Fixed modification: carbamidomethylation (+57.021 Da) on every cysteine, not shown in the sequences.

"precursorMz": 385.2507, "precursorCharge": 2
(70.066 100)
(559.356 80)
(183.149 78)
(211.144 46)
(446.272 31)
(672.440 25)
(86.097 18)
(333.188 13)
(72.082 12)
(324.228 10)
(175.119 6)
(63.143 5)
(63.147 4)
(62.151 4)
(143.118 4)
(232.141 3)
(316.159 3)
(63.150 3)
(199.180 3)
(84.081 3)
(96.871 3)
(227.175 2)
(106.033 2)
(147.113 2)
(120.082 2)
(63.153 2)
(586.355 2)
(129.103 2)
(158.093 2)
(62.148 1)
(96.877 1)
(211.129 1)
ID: PLLLTGR - 99%
Mods: none; Theoretical neutral mass: 768.4858 Da; Mass error: +1.4 ppm; Neutral mass: 768.487 Da
Fragment assignments: 70.066 Imm-P | 86.097 Imm-L/I | 158.093 y1-NH3 | 175.119 y1 | 183.149 a2 | 199.180 LL-CO internal | 211.144 b2 | 227.175 LL internal | 232.141 y2 | 316.159 y3-NH3 | 324.228 b3 | 333.188 y3 | 446.272 y4 | 559.356 y5 | 672.440 y6

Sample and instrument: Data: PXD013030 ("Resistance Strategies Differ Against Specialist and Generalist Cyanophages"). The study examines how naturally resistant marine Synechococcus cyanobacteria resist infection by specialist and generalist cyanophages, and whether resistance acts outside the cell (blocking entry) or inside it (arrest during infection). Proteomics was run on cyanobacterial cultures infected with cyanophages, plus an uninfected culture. Experimental condition: organism: Synechococcus; treatment: cyanophage infection. Digested with trypsin. For these measurements the instrument was Q Exactive and fragmentation was done by HCD.